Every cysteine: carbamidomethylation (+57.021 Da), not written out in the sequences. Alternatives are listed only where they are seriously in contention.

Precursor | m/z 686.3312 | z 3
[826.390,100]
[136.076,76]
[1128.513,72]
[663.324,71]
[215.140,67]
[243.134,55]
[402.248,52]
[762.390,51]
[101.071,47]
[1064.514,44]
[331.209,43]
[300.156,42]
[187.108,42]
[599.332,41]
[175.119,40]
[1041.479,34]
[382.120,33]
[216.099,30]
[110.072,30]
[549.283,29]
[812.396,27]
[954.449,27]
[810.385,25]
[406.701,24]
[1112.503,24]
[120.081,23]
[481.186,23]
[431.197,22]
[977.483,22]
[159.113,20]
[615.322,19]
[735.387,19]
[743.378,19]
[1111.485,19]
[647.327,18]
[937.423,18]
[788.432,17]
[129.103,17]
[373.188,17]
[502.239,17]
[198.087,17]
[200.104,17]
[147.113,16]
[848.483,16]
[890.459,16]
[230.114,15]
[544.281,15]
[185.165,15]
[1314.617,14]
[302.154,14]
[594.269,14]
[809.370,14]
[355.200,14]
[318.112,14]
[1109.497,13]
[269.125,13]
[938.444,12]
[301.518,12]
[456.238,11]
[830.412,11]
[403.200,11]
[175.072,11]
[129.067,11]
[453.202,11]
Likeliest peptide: LEGMLAQSVSSQYNM(+15.99)AGVR
Reliability: 99%
Calculated mass: 2055.9718 Da
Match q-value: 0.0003
Source protein: Methylosome subunit pICln (CLNS1A, A0A8V0X4F1)
Position in protein: 177-195
Species: Gallus gallus
Precursor neutral mass: 2055.972 Da
Stretches of unproven order: L1-E2, G17-V18
Labelled peaks: imm. Q = 101.07; int(AG) = 129.07; imm. Y = 136.08; int(SV-CO) = 159.11; int(SS) = 175.07; y1 = 175.12; int(SV) = 187.11; int(QS-H2O) = 198.09; int(AQ) = 200.10; a2 = 215.14; int(QS) = 216.10; b2 = 243.13; b3 = 300.16; int(GML) = 302.15; int(EGM) = 318.11; y3 = 331.21; int(GMLA) = 373.19; y4 = 402.25; a4 = 403.20; b4 = 431.20; b5 = 544.28; y5 = 549.28; y6-CH4SO = 599.33; b6 = 615.32; y6 = 663.32; b7 = 743.38; y7-CH4SO = 762.39; y7-NH3 = 809.37; b8-H2O = 812.40; y7 = 826.39; b8 = 830.41; y8-NH3 = 937.42; y8 = 954.45; y9-CH4SO = 977.48; y9 = 1041.48; y10-CH4SO = 1064.51; y10-NH3 = 1111.49; y10 = 1128.51; y12 = 1314.62

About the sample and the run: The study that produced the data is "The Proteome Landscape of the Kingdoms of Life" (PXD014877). A survey of the proteomes of about 100 taxonomically diverse organisms from all kingdoms of life (bacteria, archaea, protists, fungi, plants, animals), measured with one standardized workflow using a microstructured chromatography column. Eukaryotic digests were split into 8 high-pH reversed-phase fractions, while prokaryotes were measured as single runs. The data are used to compare proteome composition across species and to train peptide property prediction. Digest: trypsin. Acquisition details: instrument Q Exactive, fragmentation HCD.